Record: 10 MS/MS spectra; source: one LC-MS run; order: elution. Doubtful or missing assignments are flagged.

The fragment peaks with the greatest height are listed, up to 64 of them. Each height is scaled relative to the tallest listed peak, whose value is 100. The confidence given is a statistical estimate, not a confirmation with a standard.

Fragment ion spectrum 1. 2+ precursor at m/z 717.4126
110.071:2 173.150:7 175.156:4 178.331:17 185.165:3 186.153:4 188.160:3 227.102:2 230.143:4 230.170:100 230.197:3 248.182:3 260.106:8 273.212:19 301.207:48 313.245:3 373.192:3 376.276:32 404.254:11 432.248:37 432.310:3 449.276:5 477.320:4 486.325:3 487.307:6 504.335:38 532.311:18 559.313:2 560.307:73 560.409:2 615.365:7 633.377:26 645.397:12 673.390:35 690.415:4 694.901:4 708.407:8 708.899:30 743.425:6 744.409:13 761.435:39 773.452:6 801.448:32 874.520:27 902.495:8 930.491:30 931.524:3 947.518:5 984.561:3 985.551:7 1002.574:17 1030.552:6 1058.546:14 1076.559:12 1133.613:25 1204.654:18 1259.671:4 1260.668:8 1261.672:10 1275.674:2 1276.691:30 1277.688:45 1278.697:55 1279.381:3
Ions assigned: 376.28 [y1 +K(+229.16)], 504.34 [y2 +Q], 633.38 [y3 +E], 761.44 [y4 +Q], 874.52 [y5 +I], 1002.57 [y6 +Q], 1133.61 [y7 +M], 301.21 [b1 +(+229.16)-A], 432.25 [b2 +M], 560.31 [b3 +Q], 673.39 [b4 +I], 801.45 [b5 +Q], 930.49 [b6 +E], 1058.55 [b7 +Q], 486.33 [y2-H2O], 487.31 [y2-NH3], 615.37 [y3-H2O], 743.43 [y4-H2O], 744.41 [y4-NH3], 984.56 [y6-H2O], 985.55 [y6-NH3], 273.21 [a1], 404.25 [a2], 532.31 [a3], 645.40 [a4], 773.45 [a5], 902.50 [a6], 1030.55 [a7], 708.41 [precursor-H2O++], 708.90 [precursor-NH3++], 260.11 [internal MQ], 373.19 [internal MQI], 230.17 [tag ion]
Sequence: (+229.16)-AMQIQEQK(+229.16)
Confidence: firm
Next best: none in contention
Elemental formula: C56[13C]8H110N14[15N]2O18S
Bonds covered: 7 of 7
From protein: Structural maintenance of chromosomes protein 4 (SMC4, Q9NTJ3)
Stretches of unproven order: none

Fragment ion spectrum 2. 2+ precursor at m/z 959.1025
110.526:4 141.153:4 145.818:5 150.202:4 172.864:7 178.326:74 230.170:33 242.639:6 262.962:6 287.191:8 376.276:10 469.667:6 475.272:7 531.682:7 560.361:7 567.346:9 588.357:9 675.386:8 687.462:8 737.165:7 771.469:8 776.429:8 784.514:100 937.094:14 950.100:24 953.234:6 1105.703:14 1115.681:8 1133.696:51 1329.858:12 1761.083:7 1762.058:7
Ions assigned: 376.28 [y1 +K(+229.16)], 687.46 [y4 +PLT], 784.51 [y5 +P], 1329.86 [y8 +STK(+229.16)], 287.19 [b1 +(+229.16)-G], 475.27 [b3 +TS], 588.36 [b4 +I], 675.39 [b5 +S], 776.43 [b6 +T], 1133.70 [b7 +K(+229.16)], 567.35 [b7++], 771.47 [b11++], 1115.68 [b7-H2O], 560.36 [a4], 1105.70 [a7], 950.10 [precursor-H2O++], 230.17 [tag ion]
Sequence: (+229.16)-GTSISTK(+229.16)PPLTK(+229.16)
Confidence: firm
Next best: none in contention
Elemental formula: C78[13C]12H156N17[15N]3O24
Bonds covered: 8 of 11
From protein: Replication factor C subunit 4 (RFC4, P35249)
Stretches of unproven order: T2-S3, P9-T11

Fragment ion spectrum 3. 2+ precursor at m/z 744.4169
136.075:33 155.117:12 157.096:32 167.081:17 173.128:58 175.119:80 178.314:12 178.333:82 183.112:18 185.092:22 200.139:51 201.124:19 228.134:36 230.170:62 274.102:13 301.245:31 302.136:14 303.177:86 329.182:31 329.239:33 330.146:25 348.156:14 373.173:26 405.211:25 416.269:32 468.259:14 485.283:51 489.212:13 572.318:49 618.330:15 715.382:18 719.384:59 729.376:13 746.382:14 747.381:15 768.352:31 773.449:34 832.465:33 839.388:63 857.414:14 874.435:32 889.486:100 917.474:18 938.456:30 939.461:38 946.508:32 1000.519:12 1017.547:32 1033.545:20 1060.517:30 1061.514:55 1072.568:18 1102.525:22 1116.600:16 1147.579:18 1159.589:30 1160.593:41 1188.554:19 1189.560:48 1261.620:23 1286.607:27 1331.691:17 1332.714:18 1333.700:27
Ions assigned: 175.12 [y1 +R], 773.45 [y7], 1072.57 [y10 +PSD], 1159.59 [y11 +S], 329.24 [b1 +(+229.16)-V], 416.27 [b2 +S], 715.38 [b5 +PSD], 917.47 [b7 +TT], 301.25 [a1], 889.49 [a7], 230.17 [tag ion], 1160.59 [y11 13C]
Sequence: (+229.16)-VSPSDTTPLVSR
Confidence: good
Next best: none in contention
Elemental formula: C61[13C]4H111N16[15N]O22
Bonds covered: 5 of 11
From protein: Chromodomain-helicase-DNA-binding protein 8 (CHD8, Q9HCK8)
Stretches of unproven order: P3-D5, P8-S11

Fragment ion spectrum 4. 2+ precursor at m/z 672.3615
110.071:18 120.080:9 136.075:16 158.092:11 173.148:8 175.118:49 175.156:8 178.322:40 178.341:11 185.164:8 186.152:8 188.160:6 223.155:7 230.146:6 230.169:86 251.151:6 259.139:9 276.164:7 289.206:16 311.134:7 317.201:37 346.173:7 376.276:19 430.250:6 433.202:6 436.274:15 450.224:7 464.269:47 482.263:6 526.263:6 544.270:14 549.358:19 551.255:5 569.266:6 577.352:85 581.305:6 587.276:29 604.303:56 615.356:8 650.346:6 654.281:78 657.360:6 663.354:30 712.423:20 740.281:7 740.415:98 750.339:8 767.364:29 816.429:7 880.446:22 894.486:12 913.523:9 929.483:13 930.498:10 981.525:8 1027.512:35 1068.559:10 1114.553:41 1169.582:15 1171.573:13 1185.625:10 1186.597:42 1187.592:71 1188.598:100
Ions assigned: 175.12 [y1 +R], 276.16 [y2 +T], 450.22 [y4 +SS], 604.30 [y6 +PG], 767.36 [y7 +Y], 880.45 [y8 +L], 1027.51 [y9 +F], 317.20 [b1 +(+229.16)-S], 464.27 [b2 +F], 577.35 [b3 +L], 740.42 [b4 +Y], 894.49 [b6 +PG], 981.53 [b7 +S], 1068.56 [b8 +S], 158.09 [y1-NH3], 259.14 [y2-NH3], 346.17 [y3-NH3], 433.20 [y4-NH3], 587.28 [y6-NH3], 750.34 [y7-NH3], 289.21 [a1], 436.27 [a2], 549.36 [a3], 712.42 [a4], 663.35 [precursor-H2O++], 120.08 [immonium F], 136.08 [immonium Y], 230.17 [tag ion]
Sequence: (+229.16)-SFLYPGSSTR
Confidence: firm
Next best: none in contention
Elemental formula: C58[13C]4H95N14[15N]O18
Bonds covered: 8 of 9
From protein: Denticleless protein homolog (DTL, Q9NZJ0)
Stretches of unproven order: P5-G6

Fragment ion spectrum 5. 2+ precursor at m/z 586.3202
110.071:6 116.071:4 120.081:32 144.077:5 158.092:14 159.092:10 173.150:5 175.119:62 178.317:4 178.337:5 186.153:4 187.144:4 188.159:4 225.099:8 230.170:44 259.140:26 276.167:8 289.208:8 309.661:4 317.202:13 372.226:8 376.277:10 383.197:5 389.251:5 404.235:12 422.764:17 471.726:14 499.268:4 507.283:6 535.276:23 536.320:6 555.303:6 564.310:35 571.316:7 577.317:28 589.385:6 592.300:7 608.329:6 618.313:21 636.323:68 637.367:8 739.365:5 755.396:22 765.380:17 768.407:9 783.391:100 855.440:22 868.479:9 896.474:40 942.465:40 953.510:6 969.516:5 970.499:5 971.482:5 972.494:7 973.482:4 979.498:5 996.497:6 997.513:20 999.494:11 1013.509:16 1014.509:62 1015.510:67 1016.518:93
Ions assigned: 175.12 [y1 +R], 276.17 [y2 +T], 389.25 [y3 +L], 536.32 [y4 +F], 637.37 [y5 +T], 768.41 [y6 +M], 855.44 [y7 +S], 317.20 [b1 +(+229.16)-S], 404.24 [b2 +S], 535.28 [b3 +M], 636.32 [b4 +T], 783.39 [b5 +F], 896.47 [b6 +L], 158.09 [y1-NH3], 259.14 [y2-NH3], 372.23 [y3-NH3], 618.31 [b4-H2O], 765.38 [b5-H2O], 289.21 [a1], 507.28 [a3], 608.33 [a4], 755.40 [a5], 868.48 [a6], 577.32 [precursor-H2O++], 120.08 [immonium F], 230.17 [tag ion]
Sequence: (+229.16)-SSMTFLTR
Confidence: firm
Next best: none in contention
Elemental formula: C48[13C]4H87N12[15N]O15S
Bonds covered: 7 of 7
From protein: RNA-splicing ligase RtcB homolog (RTCB, Q9Y3I0)
Stretches of unproven order: none

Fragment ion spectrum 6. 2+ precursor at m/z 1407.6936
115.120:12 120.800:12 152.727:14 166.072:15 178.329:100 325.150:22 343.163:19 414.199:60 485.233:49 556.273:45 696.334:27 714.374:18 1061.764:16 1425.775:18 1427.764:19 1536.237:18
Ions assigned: 1427.76 [y13], 343.16 [b4], 414.20 [b5 +A], 485.23 [b6 +A], 556.27 [b7 +A], 325.15 [b4-H2O], 696.33 [b9-H2O]
Sequence: (+42.01)-AASAAAASAAAASAASGSPGPGEGSAGGEK(+229.16)R
Confidence: tentative
Next best: none in contention

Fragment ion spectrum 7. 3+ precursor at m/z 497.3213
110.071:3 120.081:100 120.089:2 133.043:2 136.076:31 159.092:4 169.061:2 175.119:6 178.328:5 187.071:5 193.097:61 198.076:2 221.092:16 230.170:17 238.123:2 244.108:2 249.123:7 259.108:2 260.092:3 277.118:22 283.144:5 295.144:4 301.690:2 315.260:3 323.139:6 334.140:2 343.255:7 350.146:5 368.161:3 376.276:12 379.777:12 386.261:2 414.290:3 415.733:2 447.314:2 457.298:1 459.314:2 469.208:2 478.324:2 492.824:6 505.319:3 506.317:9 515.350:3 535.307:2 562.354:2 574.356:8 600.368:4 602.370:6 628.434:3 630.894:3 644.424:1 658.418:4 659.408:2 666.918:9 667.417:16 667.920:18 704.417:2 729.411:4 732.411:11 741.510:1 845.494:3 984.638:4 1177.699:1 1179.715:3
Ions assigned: 175.12 [y1 +R], 379.78 [y4++ +LLK(+229.16)], 984.64 [y6 +PE], 492.82 [y6++], 574.36 [y7++ +Y], 343.26 [b1 +(+229.16)-I], 506.32 [b2 +Y], 732.41 [b4 +PE], 845.49 [b5 +L], 658.42 [b7++ +LK(+229.16)], 515.35 [y2-NH3], 628.43 [y3-NH3], 741.51 [y4-NH3], 315.26 [a1], 478.32 [a2], 704.42 [a4], 136.08 [immonium Y], 230.17 [tag ion]
Sequence: (+229.16)-IYPELLK(+229.16)R
Confidence: firm
Next best: none in contention
Elemental formula: C65[13C]8H122N14[15N]2O16
Bonds covered: 5 of 7
From protein: Dynein axonemal assembly factor 5 (DNAAF5, Q86Y56)
Stretches of unproven order: P3-E4, L6-K7

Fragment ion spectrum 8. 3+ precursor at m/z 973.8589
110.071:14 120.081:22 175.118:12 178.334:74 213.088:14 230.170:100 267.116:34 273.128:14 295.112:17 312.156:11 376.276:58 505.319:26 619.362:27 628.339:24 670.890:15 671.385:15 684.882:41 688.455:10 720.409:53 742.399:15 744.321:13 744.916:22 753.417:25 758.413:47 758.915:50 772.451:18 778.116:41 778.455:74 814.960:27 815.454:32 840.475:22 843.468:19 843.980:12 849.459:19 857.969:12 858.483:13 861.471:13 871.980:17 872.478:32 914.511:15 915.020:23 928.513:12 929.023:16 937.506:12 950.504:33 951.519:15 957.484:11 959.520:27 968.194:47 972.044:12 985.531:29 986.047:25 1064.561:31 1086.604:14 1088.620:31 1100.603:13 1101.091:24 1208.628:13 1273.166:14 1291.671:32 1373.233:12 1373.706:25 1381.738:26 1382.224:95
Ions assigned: 376.28 [y1 +K(+229.16)], 505.32 [y2 +E], 619.36 [y3 +N], 720.41 [y4 +T], 849.46 [y5 +E], 950.50 [y6 +T], 1064.56 [y7 +N], 1291.67 [y10 +GGL], 1088.62 [y16++], 273.13 [b2 +(+42.01)-MV], 628.34 [b9++], 684.88 [b10++ +L], 758.41 [b11++ +F], 814.96 [b12++ +I], 843.47 [b13++ +G], 871.98 [b14++ +G], 928.51 [b15++ +L], 985.53 [b16++ +N], 1100.60 [b18++ +TE], 968.19 [precursor-NH3+++], 120.08 [immonium F], 230.17 [tag ion], 758.92 [b11++ 13C], 815.45 [b12++ 13C], 872.48 [b14++ 13C]
Sequence: (+42.01)-MVEADRPGK(+229.16)LFIGGLNTETNEK(+229.16)
Confidence: firm
Next best: none in contention
Elemental formula: C122[13C]8H213N31[15N]2O40S
Bonds covered: 15 of 21
Stretches of unproven order: M1-V2, E3-R6, P7-K9

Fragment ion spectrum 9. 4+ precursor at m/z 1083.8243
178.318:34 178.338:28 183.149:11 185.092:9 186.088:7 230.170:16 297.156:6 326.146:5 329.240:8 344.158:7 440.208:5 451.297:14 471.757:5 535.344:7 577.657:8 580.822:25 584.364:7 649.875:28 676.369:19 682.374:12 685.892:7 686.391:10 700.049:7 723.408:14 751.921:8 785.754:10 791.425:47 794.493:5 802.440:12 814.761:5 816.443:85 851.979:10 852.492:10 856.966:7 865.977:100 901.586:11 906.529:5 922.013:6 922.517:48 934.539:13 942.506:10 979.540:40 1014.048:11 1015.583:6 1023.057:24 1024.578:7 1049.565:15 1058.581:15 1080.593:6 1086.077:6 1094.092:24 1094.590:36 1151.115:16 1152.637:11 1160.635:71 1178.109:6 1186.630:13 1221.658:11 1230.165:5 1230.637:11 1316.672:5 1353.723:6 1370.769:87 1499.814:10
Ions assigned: 934.54 [y6], 1160.64 [y8 +PE], 580.82 [y8++], 1370.77 [y10 +PL], 685.89 [y10++], 1499.81 [y11 +E], 329.24 [b1 +(+229.16)-V], 901.59 [b5], 451.30 [b5++], 535.34 [b7++ +PA], 649.88 [b10++ +GGD], 723.41 [b11++ +F], 751.92 [b12++ +G], 816.44 [b13++ +E], 865.98 [b14++ +V], 922.52 [b15++ +L], 979.54 [b16++ +N], 1023.06 [b17++ +S], 1058.58 [b18++ +A], 1094.09 [b19++ +A], 1151.12 [b20++ +N], 1186.63 [b21++ +A], 856.97 [b14-H2O++], 1014.05 [b17-H2O++], 1049.57 [b18-H2O++], 1178.11 [b21-NH3++], 186.09 [internal AN], 344.16 [internal NSAA], 584.36 [internal PEK(+229.16)], 794.49 [internal PLPEK(+229.16)], 942.51 [internal PEK(+229.16)TQE], 230.17 [tag ion], 686.39 [y10++ 13C], 1094.59 [b19++ 13C]
Sequence: (+229.16)-VGGTK(+229.16)PAGGDFGEVLNSAANASATTTEPLPEK(+229.16)TQESL
Confidence: firm
Next best: none in contention
Elemental formula: C179[13C]12H310N45[15N]3O65
Bonds covered: 19 of 36
From protein: Tumor protein D52 (TPD52, P55327)
Stretches of unproven order: G2-K5, P6-A7, G8-D10, S22-T26, P28-L29, P30-E31, K32-L37

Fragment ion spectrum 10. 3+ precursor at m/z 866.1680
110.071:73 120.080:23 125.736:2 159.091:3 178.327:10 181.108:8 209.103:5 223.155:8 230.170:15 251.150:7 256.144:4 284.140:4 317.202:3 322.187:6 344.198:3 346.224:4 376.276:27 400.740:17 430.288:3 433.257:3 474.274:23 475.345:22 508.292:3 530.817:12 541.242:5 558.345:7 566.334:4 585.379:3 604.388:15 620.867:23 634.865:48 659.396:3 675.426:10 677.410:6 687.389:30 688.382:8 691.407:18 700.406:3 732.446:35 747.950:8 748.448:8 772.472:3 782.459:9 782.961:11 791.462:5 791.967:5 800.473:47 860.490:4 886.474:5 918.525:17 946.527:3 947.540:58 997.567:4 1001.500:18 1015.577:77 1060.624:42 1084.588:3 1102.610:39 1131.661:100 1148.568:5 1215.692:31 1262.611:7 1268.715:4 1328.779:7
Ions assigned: 376.28 [y1 +K(+229.16)], 475.35 [y2 +V], 604.39 [y3 +E], 675.43 [y4 +A], 732.45 [y5 +G], 918.53 [y6 +W], 1015.58 [y7 +P], 508.29 [y7++], 1102.61 [y8 +S], 1215.69 [y9 +L], 1328.78 [y10 +I], 317.20 [b1 +(+229.16)-S], 430.29 [b2 +L], 558.35 [b3 +Q], 687.39 [b4 +E], 800.47 [b5 +L], 947.54 [b6 +F], 1060.62 [b7 +L], 1131.66 [b8 +A], 1268.72 [b9 +H], 634.87 [b9++], 691.41 [b10++ +I], 747.95 [b11++ +L], 791.46 [b12++ +S], 997.57 [y7-H2O], 782.46 [b5-H2O], 659.40 [a4], 772.47 [a5], 860.49 [precursor-NH3+++], 181.11 [internal AH-CO], 209.10 [internal AH], 223.16 [internal HI-CO], 251.15 [internal HI], 256.14 [internal PW-CO], 284.14 [internal PW], 322.19 [internal LAH], 541.24 [internal PWGAE], 110.07 [immonium H], 120.08 [immonium F], 159.09 [immonium W], 230.17 [tag ion], 748.45 [b11++ 13C], 791.97 [b12++ 13C]
Sequence: (+229.16)-SLQELFLAHILSPWGAEVK(+229.16)
Confidence: firm
Next best: none in contention
Elemental formula: C117[13C]8H196N26[15N]2O31
Bonds covered: 18 of 18
From protein: Poly [ADP-ribose] polymerase 1 (PARP1, P09874)
Stretches of unproven order: none

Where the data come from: Material from Homo sapiens was analysed. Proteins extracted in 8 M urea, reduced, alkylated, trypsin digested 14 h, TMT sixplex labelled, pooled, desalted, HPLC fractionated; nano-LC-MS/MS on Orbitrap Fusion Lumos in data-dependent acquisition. Experimental condition: material: cultured cells. Protein cleavage by trypsin. MS instrument: Orbitrap Fusion Lumos | fragmentation: HCD.